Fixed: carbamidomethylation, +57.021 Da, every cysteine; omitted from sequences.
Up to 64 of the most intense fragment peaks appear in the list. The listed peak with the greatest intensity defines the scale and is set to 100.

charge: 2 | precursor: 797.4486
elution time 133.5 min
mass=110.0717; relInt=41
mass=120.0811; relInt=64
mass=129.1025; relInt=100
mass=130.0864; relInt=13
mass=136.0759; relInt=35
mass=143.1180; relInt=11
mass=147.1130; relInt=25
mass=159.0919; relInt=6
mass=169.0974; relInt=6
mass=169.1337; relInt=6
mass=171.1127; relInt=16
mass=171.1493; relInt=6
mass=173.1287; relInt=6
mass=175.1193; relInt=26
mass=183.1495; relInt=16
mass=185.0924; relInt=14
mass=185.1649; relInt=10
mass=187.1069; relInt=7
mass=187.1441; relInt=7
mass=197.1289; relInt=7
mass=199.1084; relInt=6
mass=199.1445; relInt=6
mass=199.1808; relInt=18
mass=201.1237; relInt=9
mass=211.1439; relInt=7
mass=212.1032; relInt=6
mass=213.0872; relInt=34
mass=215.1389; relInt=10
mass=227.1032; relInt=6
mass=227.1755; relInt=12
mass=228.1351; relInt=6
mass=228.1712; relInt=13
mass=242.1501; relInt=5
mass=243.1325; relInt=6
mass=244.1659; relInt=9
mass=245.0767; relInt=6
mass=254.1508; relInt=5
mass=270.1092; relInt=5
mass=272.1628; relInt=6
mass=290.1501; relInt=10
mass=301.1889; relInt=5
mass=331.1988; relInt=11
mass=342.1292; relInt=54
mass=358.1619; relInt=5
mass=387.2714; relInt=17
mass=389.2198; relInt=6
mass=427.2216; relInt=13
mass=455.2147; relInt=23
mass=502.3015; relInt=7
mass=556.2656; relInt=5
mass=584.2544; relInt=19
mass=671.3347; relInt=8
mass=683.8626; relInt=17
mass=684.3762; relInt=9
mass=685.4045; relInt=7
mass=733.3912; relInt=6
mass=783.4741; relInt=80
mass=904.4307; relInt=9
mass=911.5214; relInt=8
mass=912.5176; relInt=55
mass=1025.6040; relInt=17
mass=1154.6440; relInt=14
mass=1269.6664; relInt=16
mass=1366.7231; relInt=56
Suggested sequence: KVPDEIEPLADVLR (confidence 0.99)
Molecular formula: C71H120N18O23
Intensity explained: 40%
Backbone bonds with an ion: 9 of 13
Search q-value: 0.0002
Protein match: Disease resistance R13L4/SHOC-2-like LRR domain-containing protein (CELE_ZK546.2, Q23526)
Residues: 275-288
Organism: Caenorhabditis elegans
Order not fixed by the main ion series: K1-V2, P8-A10, V12-L13
Assignments: 175.1193: y1, 387.2714: y3, 502.3015: y4, 783.4741: y7, 912.5176: y8, 1025.6040: y9, 1154.6440: y10, 1269.6664: y11, 1366.7231: y12, 683.8626: y12²⁺, 228.1712: b2, 211.1439: b2-NH3, 342.1292: int PDE, 358.1619: int DEI, 455.2147: int PDEI, 584.2544: int PDEIE

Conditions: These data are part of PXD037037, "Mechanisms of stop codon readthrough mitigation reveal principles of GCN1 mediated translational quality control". The study covers Caenorhabditis elegans and Homo sapiens. Enzymatic digestion was performed using trypsin. Data were collected with HCD fragmentation on Q Exactive HF.